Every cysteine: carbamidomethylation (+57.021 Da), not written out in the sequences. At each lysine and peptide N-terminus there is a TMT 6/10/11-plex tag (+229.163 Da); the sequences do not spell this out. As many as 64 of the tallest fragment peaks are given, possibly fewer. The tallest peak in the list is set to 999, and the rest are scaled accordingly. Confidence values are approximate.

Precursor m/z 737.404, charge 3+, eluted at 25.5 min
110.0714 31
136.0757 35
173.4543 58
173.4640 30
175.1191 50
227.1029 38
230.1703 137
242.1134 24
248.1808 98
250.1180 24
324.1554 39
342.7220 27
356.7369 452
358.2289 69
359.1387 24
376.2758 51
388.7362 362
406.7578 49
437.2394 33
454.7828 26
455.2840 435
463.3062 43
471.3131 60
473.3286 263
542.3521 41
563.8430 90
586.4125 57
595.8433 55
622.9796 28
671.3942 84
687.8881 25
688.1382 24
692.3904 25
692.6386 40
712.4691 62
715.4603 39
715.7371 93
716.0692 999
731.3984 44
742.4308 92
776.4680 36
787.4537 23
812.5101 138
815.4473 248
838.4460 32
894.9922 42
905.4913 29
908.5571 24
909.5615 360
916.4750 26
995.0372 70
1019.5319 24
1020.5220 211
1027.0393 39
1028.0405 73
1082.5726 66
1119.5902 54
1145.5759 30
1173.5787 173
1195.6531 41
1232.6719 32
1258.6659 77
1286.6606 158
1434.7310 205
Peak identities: 136.08 is imm Y, 175.12 is y1+, 230.17 is cleaved tag, 356.74 is y4-CH4SO++, 358.23 is b1+, 388.74 is y4++, 471.31 is b2+, 542.35 is b3+, 563.84 is y8-CH4SO++, 595.84 is y8++, 671.39 is b4+, 712.47 is y4-CH4SO+, 716.07 is prec-CH4SO+++, 731.40 is prec-H2O+++, 742.43 is b5+, 776.47 is y4+, 905.49 is b6+, 1020.52 is b7+, 1119.59 is b8+, 1232.67 is b9+, 1434.73 is b11+
Leading candidate: QIAEAYDVLSDPM(+15.99)KR - near certain
PTMs: oxidation on M13; Chemical formula: C91[13C]8H162N22[15N]2O30S; Calculated monoisotopic mass: 2209.1818 Da; Cleavages seen: 11 of 14; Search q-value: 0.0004; Protein match: DnaJ homolog subfamily B member 13 (DNAJB13, P59910); Location: 47-61; Species: Homo sapiens; Residues the ladder does not order: S10-D11, P12-K14

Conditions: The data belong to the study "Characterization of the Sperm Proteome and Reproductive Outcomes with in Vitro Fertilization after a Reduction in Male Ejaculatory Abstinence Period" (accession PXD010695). The material is from Homo sapiens. The sample: material: sperm from semen; clinical group: normal. Digestion: trypsin. Acquisition details: instrument Orbitrap Fusion, fragmentation HCD.